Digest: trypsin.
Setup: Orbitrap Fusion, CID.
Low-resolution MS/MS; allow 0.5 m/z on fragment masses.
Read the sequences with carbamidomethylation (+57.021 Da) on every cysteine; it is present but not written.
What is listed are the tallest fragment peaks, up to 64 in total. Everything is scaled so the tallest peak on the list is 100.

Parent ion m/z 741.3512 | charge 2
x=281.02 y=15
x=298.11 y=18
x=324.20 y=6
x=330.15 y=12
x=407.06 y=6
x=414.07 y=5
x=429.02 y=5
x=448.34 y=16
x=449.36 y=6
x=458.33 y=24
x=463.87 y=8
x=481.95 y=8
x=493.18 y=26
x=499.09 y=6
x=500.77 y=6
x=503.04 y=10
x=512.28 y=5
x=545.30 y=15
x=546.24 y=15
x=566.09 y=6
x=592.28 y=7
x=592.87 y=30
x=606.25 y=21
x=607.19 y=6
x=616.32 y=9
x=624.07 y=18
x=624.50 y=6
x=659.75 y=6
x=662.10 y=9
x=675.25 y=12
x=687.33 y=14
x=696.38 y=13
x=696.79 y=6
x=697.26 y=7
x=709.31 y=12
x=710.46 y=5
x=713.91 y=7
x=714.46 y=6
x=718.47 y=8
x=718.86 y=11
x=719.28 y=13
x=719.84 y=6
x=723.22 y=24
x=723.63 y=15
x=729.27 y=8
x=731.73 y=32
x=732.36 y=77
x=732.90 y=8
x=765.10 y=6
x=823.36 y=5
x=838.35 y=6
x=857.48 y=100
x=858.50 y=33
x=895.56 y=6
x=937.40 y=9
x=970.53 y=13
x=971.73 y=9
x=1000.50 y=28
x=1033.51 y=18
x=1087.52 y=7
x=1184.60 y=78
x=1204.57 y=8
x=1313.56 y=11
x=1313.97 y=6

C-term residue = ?
R = arginine.

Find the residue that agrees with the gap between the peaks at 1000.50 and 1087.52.
gap=87.02; residue=serine (S); residue mass=87.03

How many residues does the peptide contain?
Number of residues: 14.

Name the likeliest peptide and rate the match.
APEPSPSEAASPWR [confident]

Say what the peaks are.
y3 (458.33), y4 (545.30), y5 (616.32), y6 (687.33), y9 (1000.50), y9²⁺ (500.77), y10 (1087.52), y11 (1184.60), y11²⁺ (592.87), y12 (1313.56), b3 (298.11), b10 (937.40), a9 (838.35), parent-H2O²⁺ (732.36)

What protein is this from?
Major facilitator superfamily (MFS) profile domain-containing protein (AB1Y20_019370, A0AB34JUV3), residues 205 to 218.

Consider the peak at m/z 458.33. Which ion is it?
For m/z 458.33, the assignment is y3: the last 3 residues (PWR), charge 1+.

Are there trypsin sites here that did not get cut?
No.